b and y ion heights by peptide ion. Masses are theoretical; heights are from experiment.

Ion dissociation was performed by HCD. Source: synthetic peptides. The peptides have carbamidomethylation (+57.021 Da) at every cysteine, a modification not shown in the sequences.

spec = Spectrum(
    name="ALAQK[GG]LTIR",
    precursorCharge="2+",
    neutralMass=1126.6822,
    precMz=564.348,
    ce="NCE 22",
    peak_mz=[175.119,185.128,256.166,288.203,384.224,389.251,436.769,472.288,502.335,528.830,626.362,739.446,744.473,840.494,872.531,943.568,953.578],
    h=[240,240,100,100,80,250,180,999,200,130,130,170,330,60,200,370,70],
    ann=["y1","b2","b3","y2","b4","y3","y6 2+","y7 2+","y4","y8 2+","b5","b6","y5","b7","y6","y7","b8"]
)

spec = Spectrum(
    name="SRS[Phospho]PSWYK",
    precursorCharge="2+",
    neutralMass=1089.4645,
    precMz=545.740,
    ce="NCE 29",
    peak_mz=[147.113,244.140,310.176,411.139,496.255,595.224,680.340,781.303,944.366],
    h=[999,140,909,719,360,110,809,330,689],
    ann=["y1","b2","y2","b3","y3","b5","y5","b6","b7"]
)

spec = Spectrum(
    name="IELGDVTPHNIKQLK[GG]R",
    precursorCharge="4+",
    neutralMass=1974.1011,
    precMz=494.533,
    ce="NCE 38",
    peak_mz=[175.119,243.134,416.583,417.257,507.314,530.341,575.844,624.370,658.399,674.894,724.428,781.942,786.494,810.452,899.578,1013.621,1150.680,1247.733],
    h=[190,390,40,80,100,140,709,999,390,200,110,90,410,360,320,539,150,240],
    ann=["y1","b2","y9 3+","y2","y7 2+","y3","y8 2+","y9 2+","y4","y10 2+","y11 2+","y12 2+","y5","y13 2+","y6","y7","y8","y9"]
)

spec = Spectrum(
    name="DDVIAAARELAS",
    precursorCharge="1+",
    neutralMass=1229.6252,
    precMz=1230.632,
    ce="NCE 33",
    peak_mz=[231.061,330.130,443.214,514.251,575.315,585.288,646.352,656.325,717.389,788.426,812.426,901.510,941.469,1000.579,1054.553,1115.605,1125.590],
    h=[40,320,180,200,60,170,60,80,50,60,150,40,100,999,50,529,170],
    ann=["b2","b3","b4","b5","y5","b6","y6","b7","y7","y8","b8","y9","b9","y10","b10","y11","b11"]
)

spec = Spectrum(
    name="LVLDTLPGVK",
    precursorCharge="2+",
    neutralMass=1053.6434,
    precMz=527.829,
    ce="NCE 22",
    peak_mz=[213.160,326.244,400.255,421.753,441.271,471.287,513.340,542.318,614.387,655.403,729.414,842.498,941.567],
    h=[619,70,70,110,30,30,30,20,90,20,220,999,40],
    ann=["b2","b3","y4","y8 2+","b4","y9 2+","y5","b5","y6","b6","y7","y8","y9"]
)

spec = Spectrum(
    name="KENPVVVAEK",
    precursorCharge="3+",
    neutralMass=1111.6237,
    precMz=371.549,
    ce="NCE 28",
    peak_mz=[147.113,258.145,276.155,284.658,347.193,371.229,372.188,446.261,469.241,545.329,568.309,644.398,667.377],
    h=[422,288,216,31,566,340,999,484,700,927,237,31,82],
    ann=["y1","b2","y2","b5 2+","y3","y7 2+","b3","y4","b4","y5","b5","y6","b6"]
)

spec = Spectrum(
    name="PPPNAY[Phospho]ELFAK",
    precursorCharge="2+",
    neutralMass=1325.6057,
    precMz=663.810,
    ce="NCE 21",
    peak_mz=[147.113,195.113,218.150,365.218,406.208,566.757,615.284,849.318,921.412,962.402,1109.470,1132.507,1180.507],
    h=[130,60,100,60,80,569,999,100,40,80,120,190,140],
    ann=["y1","b2","y2","y3","b4","y9 2+","y10 2+","b7","y7","b8","b9","y9","b10"]
)

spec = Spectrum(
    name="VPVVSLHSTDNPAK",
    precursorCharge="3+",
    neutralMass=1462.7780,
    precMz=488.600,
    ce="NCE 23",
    peak_mz=[197.128,296.197,366.724,429.246,435.209,491.751,535.267,575.299,584.801,634.336,682.862,732.352],
    h=[131,53,26,26,53,26,105,53,237,605,999,79],
    ann=["b2","b3","b7 2+","y4","y8 2+","y9 2+","y10 2+","b11 2+","y11 2+","y12 2+","y13 2+","y7"]
)

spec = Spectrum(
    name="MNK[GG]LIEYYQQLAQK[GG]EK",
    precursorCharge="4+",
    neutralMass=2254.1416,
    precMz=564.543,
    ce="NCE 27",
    peak_mz=[147.113,246.091,276.155,301.160,323.680,357.702,359.198,415.740,417.223,422.223,471.577,479.769,488.229,503.755,518.293,543.799,552.286,585.287,601.313,625.330,646.352,649.316,670.693,706.862,708.708,713.345,714.397,717.389,769.887,771.383,827.925,830.473,843.439,958.532,1006.503,1086.590,1169.566,1249.654,1297.625],
    h=[90,60,80,50,30,30,60,30,10,60,30,20,130,30,280,100,30,60,549,300,539,100,30,360,30,110,240,999,30,310,90,330,180,230,120,100,50,30,20],
    ann=["y1","b2","y2","b4 2+","y4 2+","b5 2+","y5 2+","y6 2+","y9 3+","b6 2+","y10 3+","y7 2+","b3","b7 2+","y3","y8 2+","y12 3+","b8 2+","b4","y9 2+","y4","b9 2+","y14 3+","y10 2+","y15 3+","b10 2+","b5","y5","b11 2+","y11 2+","y12 2+","y6","b6","y7","b7","y8","b8","y9","b9"]
)

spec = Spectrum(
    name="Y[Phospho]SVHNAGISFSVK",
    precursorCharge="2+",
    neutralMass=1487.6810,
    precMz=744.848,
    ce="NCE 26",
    peak_mz=[147.113,246.181,333.213,480.282,505.211,530.283,567.196,567.314,579.817,622.261,623.333,681.239,737.419,752.276,808.456,809.298,922.499,1009.414,1059.558,1156.482,1243.514,1342.583],
    h=[440,90,260,130,40,999,529,330,310,50,40,230,320,200,280,90,500,50,210,60,50,130],
    ann=["y1","y2","y3","y4","b9 2+","y10 2+","b4","y5","y11 2+","b11 2+","y12 2+","b5","y7","b6","y8","b7","y9","b9","y10","b10","b11","b12"]
)

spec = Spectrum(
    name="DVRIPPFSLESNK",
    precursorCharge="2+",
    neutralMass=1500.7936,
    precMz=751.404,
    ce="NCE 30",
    peak_mz=[147.113,215.103,261.156,339.700,348.188,371.204,413.235,456.751,477.230,484.288,509.764,513.293,577.814,581.341,590.314,621.330,644.356,677.346,678.351,693.891,824.415,825.462,912.494,921.468,1018.520,1025.578,1131.604,1154.620,1241.652,1355.695],
    h=[290,50,230,30,380,240,20,70,120,280,30,20,30,50,50,20,70,80,30,999,20,120,150,50,210,130,40,230,110,60],
    ann=["y1","b2","y2","b6 2+","y3","b3","b7 2+","b8 2+","y4","b4","y9 2+","b9 2+","b10 2+","b5","y5","b11 2+","y11 2+","y6","b12 2+","y12 2+","y7","b7","b8","y8","y9","b9","y10","b10","b11","b12"]
)